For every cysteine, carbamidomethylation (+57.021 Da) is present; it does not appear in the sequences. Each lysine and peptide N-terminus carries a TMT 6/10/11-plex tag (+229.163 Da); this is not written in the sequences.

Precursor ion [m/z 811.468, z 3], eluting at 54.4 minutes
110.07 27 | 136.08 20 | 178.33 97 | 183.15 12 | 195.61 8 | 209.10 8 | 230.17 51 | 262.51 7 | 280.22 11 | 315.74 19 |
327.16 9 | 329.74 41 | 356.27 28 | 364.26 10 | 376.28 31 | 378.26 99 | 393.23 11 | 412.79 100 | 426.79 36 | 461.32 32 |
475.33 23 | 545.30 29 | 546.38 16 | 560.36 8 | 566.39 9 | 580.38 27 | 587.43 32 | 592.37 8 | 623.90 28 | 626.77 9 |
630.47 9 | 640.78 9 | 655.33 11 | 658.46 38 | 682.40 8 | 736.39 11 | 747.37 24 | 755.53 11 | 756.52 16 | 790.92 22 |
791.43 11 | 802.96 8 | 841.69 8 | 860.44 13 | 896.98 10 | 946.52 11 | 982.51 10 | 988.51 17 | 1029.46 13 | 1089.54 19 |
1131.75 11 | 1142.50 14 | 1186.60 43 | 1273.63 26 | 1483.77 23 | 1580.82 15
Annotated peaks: y(5) 545.30 | y(7) 747.37 | y(8) 860.44 | y(9) 988.51 | y(10) 1089.54 | y(11) 1186.60 | y(12) 1273.63 | y(14) 1483.77 | y(15) 1580.82 | y(15)^2 790.92 | b(1) 587.43 | b(2) 658.46 | b(2)^2 329.74 | b(3) 755.53 | b(3)^2 378.26 | b(4)^2 426.79 | b(7)^2 580.38 | b(8)^2 623.90 | a(2) 630.47 | int. PTQ 327.16 | intact tag 230.17
Sequence: KAPPPPISPTQLSDVSSPR (prob. 0.99)
PTMs: only the fixed ones
Molecular formula: C103[13C]8H184N26[15N]2O32
Calculated monoisotopic mass: 2431.3841 Da
Bonds covered: 12 of 18
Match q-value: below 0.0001
Taxon: Homo sapiens
Residues the ladder does not order: P6-I7, S13-D14, V15-R19

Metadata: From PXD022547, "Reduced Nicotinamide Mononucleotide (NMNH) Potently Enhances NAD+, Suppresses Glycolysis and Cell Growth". The sample was prepared from Homo sapiens. Experimental condition: material: cultured cells. Proteolysis: trypsin. Precursors were fragmented using HCD; instrument: Orbitrap Fusion Lumos.